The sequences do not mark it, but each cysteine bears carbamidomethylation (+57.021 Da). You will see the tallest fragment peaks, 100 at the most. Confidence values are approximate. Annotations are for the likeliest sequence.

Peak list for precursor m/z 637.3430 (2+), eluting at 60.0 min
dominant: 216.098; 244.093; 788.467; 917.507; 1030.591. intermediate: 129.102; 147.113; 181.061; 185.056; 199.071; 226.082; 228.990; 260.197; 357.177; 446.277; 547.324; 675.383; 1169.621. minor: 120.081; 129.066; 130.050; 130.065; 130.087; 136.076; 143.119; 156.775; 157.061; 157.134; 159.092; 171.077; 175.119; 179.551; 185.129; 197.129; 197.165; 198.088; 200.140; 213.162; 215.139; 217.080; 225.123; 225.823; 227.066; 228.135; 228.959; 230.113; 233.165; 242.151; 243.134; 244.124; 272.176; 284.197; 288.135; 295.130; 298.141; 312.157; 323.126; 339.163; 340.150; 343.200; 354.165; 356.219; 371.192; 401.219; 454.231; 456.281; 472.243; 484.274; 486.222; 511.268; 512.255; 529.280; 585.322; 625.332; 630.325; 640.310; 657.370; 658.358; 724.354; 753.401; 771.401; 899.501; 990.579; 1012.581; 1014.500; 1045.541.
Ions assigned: {"129.10": "y1-H2O", "130.09": "y1-NH3", "147.11": "y1", "159.09": "Imm-W", "215.14": "EL-CO internal", "216.10": "a2", "225.12": "EL-H2O internal", "226.08": "b2-H2O", "227.07": "b2-NH3", "230.11": "QT internal", "242.15": "LQ internal", "243.13": "EL internal", "244.09": "b2", "260.20": "y2", "288.14": "TW internal", "339.16": "b3-H2O", "340.15": "b3-NH3", "343.20": "LQT internal", "356.22": "LEL internal", "357.18": "b3", "371.19": "ELQ internal", "401.22": "TWL internal", "446.28": "y3", "472.24": "ELQT internal", "484.27": "LELQ internal", "486.22": "b4", "529.28": "LQTW internal", "547.32": "y4", "657.37": "y5-H2O", "658.36": "y5-NH3", "675.38": "y5", "788.47": "y6", "899.50": "y7-H2O", "917.51": "y7", "1012.58": "y8-H2O", "1030.59": "y8"}
Shortlist:
1. NELELQTWLK	confident
Mods: none | Monoisotopic mass: 1272.6714 Da | Cleavages seen: 8 of 9 | Measured neutral mass: 1272.671 Da | Residues whose order the peaks leave open: N1-E2

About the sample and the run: Sample details: organism: Metallosphaera javensis; material: whole cells; treatment: none (host monoculture). Protein cleavage by trypsin. Instrument: Orbitrap Exploris 480; fragmentation: HCD.